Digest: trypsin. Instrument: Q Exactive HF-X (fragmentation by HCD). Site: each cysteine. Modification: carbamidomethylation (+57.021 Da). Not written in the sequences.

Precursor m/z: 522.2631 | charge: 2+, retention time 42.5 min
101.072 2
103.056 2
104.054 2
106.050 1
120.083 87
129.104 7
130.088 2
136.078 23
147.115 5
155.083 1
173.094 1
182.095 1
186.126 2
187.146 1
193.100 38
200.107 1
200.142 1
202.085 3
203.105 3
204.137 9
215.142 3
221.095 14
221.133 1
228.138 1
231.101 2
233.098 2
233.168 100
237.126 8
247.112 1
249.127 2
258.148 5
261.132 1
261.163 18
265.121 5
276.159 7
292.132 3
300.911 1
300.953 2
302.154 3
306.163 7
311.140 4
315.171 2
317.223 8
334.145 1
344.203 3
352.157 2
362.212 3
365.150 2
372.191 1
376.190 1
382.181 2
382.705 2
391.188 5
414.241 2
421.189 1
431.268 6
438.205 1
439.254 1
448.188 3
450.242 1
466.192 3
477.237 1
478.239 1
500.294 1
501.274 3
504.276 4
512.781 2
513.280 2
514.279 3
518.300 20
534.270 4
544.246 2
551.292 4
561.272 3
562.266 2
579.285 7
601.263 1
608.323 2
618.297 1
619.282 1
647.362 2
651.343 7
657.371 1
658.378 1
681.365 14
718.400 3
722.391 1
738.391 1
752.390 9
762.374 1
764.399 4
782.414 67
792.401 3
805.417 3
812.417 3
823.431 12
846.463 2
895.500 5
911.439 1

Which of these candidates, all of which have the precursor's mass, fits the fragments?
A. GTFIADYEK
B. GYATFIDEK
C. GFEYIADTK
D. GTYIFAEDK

Answer B: GYATFIDEK.

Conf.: high
Peak assignments: immonium F = 120.083; y1-18 = 129.104; y1-17 = 130.088; immonium Y = 136.078; y1 = 147.115; a2 = 193.100; b2 = 221.095; y2-18 = 258.148; y2 = 276.159; b3 = 292.132; internal FID = 376.190; y3 = 391.188; y4 = 504.276; y5 = 651.343; y6 = 752.390; y7-18 = 805.417; y7 = 823.431
Apparently also in the isolation window: FITYSNLGK, 2+, precursor 521.79. Ions: y2 = 204.137; b2 = 261.163; y3 = 317.223; b3 = 362.212; y4 = 431.268; y5 = 518.300; y6 = 681.365; y7 = 782.414; y8 = 895.500